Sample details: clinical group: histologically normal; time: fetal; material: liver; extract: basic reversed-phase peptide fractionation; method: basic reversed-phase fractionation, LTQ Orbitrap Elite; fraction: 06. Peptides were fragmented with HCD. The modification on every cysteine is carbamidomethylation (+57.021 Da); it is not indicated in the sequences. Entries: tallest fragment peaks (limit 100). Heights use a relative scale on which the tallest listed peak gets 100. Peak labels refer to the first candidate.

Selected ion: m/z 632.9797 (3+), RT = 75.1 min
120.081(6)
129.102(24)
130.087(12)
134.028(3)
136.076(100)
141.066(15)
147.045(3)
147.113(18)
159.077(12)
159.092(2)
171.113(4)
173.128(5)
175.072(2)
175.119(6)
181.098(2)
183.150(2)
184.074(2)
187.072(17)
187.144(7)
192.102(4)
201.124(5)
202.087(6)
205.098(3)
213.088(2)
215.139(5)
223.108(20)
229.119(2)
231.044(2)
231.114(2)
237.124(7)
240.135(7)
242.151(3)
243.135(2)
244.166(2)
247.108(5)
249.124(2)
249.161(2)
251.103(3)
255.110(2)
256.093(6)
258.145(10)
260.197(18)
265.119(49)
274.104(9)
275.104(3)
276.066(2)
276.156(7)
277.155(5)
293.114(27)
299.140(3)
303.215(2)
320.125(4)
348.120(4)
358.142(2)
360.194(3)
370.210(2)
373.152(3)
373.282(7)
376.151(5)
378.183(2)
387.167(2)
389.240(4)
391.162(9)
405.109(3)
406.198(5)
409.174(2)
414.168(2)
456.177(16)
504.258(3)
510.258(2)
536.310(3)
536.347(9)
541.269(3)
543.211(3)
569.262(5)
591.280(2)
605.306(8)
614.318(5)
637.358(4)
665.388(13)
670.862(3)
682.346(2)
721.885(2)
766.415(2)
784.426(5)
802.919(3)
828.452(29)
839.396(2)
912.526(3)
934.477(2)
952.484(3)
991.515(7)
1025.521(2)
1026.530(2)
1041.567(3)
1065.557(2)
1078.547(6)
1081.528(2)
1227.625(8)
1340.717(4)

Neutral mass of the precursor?
1895.917 Da, calculated as (m/z − 1.00728) × 3.

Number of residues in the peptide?
It has 15 residues.

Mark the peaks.
147.113  y1 +K
276.156  y2 +E
389.240  y3 +I
536.310  y4 +F
637.358  y5 +T
784.426  y6 +F
912.526  y7 +K
1041.567  y8 +E
1227.625  y10 +GE
614.318  y10++
1340.717  y11 +L
670.862  y11++
802.919  y13++ +YT
293.114  b2 +YE
456.177  b3 +Y
129.102  y1-H2O
130.087  y1-NH3
258.145  y2-H2O
766.415  y6-H2O
275.104  b2-H2O
265.119  a2
159.077  GE-CO internal
171.113  LG internal
187.072  GE internal
187.144  TL-CO internal
215.139  TL internal
231.114  FT-H2O internal
243.135  IE internal
249.124  FT internal
120.081  F immonium
136.076  Y immonium

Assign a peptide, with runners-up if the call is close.
YEYTLGEEKFTFIEK (confidence 99%)

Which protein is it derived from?
T-complex protein 1 subunit zeta (CCT6A, P40227), residues 351 to 365.

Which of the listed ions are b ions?
b2 and b3.

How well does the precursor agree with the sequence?
The calculated m/z is 632.9804, so the error is -1.1 ppm.